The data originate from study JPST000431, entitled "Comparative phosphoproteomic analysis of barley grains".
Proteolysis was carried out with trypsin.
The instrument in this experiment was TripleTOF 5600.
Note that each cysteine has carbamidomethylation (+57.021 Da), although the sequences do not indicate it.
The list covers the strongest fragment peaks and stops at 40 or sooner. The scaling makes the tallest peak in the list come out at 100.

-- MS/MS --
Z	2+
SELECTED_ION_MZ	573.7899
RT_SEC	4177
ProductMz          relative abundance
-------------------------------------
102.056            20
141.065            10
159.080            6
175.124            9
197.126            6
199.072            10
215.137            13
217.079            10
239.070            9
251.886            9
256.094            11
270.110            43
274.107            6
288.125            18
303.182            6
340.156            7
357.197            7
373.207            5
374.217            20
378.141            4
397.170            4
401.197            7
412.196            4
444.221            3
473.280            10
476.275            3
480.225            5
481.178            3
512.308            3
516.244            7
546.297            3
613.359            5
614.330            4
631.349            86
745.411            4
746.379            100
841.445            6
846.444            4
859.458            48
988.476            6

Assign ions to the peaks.
102.056 is imm E, 141.065 is b2-H2O, 199.072 is internal SE-H2O, 217.079 is internal SE, 270.110 is b3-H2O, 303.182 is y2, 373.207 is a4, 374.217 is y3, 401.197 is b4, 473.280 is y4, 614.330 is y6-NH3, 631.349 is y6, 746.379 is y7, 841.445 is y8-H2O, 859.458 is y8

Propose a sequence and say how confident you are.
ASEIDGTVAQR - confident, 99%

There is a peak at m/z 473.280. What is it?
m/z 473.280 is labelled y4, which refers to the last 4 residues (VAQR), charge 1+.

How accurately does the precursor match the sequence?
A theoretical m/z of 573.7911 puts the error at -2.1 ppm.